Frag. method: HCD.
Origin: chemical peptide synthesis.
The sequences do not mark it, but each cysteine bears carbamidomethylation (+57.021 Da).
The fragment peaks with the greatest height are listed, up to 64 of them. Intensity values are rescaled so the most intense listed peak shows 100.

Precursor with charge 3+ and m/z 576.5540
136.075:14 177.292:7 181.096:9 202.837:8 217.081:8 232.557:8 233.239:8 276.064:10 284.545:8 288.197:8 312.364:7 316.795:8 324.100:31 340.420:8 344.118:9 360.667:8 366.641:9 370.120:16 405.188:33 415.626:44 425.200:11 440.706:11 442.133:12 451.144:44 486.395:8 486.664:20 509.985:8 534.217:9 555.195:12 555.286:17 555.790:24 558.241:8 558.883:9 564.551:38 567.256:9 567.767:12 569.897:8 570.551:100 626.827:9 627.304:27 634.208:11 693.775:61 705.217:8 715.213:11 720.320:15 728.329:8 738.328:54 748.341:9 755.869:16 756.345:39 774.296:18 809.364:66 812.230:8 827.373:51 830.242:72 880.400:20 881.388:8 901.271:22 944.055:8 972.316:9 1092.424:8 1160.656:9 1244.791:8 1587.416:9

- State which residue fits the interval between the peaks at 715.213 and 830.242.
  The spacing comes out at 115.029. That corresponds to aspartate (D), residue mass 115.027.

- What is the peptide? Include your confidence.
  YCSGSCDAAETTYDK
ID confidence: high

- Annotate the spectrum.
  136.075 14 immonium Y
177.292 7 ?
181.096 9 ?
202.837 8 ?
217.081 8 ?
232.557 8 ?
233.239 8 ?
276.064 10 internal-CD
284.545 8 ?
288.197 8 ?
312.364 7 ?
316.795 8 ?
324.100 31 b_2
340.420 8 ?
344.118 9 ?
360.667 8 ?
366.641 9 ?
370.120 16 ?
405.188 33 y_7-H2O++
415.626 44 ?
425.200 11 y_3
440.706 11 y_8-H2O++
442.133 12 ?
451.144 44 ?
486.395 8 ?
486.664 20 ?
509.985 8 ?
534.217 9 ?
555.195 12 ?
555.286 17 ?
555.790 24 ?
558.241 8 ?
558.883 9 ?
564.551 38 ?
567.256 9 ?
567.767 12 ?
569.897 8 ?
570.551 100 parent-H2O+++
626.827 9 ?
627.304 27 y_5
634.208 11 ?
693.775 61 y_13-H2O++
705.217 8 ?
715.213 11 b_6
720.320 15 ?
728.329 8 ?
738.328 54 y_6-H2O
748.341 9 ?
755.869 16 ?
756.345 39 y_6
774.296 18 ?
809.364 66 y_7-H2O
812.230 8 b_7-H2O
827.373 51 y_7
830.242 72 b_7
880.400 20 y_8-H2O
881.388 8 y_8-NH3
901.271 22 b_8
944.055 8 ?
972.316 9 b_9
1092.424 8 ?
1160.656 9 ?
1244.791 8 ?
1587.416 9 ?

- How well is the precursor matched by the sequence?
  Theoretical m/z = 576.5556, thus error = -2.8 ppm.

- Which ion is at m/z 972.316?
  The ion b_9 gives the peak at m/z 972.316; it corresponds to the first 9 residues (YCSGSCDAA), charge 1+.

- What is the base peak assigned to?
  m/z 570.551 is parent-H2O+++: the whole peptide after loss of water.